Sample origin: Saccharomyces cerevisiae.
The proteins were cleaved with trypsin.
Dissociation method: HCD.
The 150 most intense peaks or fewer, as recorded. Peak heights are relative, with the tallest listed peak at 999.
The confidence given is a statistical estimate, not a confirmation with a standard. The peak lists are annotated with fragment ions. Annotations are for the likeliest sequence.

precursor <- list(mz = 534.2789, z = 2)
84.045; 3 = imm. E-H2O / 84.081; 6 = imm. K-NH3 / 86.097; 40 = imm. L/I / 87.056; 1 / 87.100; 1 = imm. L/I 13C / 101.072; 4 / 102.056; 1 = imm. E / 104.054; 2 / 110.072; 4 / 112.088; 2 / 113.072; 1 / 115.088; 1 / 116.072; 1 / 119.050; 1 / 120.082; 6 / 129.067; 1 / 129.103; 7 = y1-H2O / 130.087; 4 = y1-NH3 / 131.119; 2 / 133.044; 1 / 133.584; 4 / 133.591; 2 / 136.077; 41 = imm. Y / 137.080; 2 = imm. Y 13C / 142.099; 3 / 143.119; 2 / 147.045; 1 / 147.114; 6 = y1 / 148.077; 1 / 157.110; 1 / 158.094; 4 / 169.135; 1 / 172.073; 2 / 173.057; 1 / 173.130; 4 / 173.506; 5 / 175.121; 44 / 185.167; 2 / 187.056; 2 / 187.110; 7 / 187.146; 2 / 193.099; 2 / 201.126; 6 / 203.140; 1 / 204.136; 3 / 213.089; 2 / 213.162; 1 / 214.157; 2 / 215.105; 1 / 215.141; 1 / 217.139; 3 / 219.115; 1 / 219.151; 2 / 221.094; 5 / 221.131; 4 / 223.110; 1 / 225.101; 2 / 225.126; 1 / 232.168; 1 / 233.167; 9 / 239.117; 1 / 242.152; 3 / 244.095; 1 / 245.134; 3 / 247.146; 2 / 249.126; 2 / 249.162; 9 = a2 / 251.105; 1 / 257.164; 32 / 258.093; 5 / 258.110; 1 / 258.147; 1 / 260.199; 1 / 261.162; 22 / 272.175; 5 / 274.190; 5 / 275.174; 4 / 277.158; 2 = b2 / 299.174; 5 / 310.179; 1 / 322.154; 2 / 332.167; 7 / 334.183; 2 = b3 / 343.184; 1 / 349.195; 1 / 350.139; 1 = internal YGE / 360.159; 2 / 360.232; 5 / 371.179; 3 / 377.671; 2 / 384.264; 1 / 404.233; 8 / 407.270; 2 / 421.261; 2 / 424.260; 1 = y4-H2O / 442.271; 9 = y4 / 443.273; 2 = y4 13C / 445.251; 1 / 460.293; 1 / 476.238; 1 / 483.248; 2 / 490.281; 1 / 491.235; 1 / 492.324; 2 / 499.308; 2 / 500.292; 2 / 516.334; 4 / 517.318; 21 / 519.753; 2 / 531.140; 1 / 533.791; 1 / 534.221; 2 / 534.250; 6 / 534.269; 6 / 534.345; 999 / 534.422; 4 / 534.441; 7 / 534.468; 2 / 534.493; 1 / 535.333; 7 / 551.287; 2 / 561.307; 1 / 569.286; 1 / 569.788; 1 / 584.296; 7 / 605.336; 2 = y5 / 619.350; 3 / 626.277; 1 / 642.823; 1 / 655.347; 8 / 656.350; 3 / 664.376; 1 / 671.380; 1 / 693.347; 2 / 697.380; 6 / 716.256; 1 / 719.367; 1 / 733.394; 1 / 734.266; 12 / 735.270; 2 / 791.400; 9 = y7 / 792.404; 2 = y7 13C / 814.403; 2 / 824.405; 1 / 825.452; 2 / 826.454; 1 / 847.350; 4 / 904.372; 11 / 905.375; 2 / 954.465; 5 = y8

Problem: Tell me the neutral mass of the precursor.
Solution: 1066.543 Da. Working: subtract the proton mass 1.00728 from the m/z, then multiply by 2.

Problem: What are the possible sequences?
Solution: IYGEYPPTK - 0.99

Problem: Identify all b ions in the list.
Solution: b2 and b3.

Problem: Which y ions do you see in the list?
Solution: y1, y4, y5, y7 and y8.

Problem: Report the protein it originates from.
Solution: Proteasome subunit alpha type-2 (PRE8, P23639), residues 100 to 108.

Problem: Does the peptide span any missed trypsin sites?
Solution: Count: 0.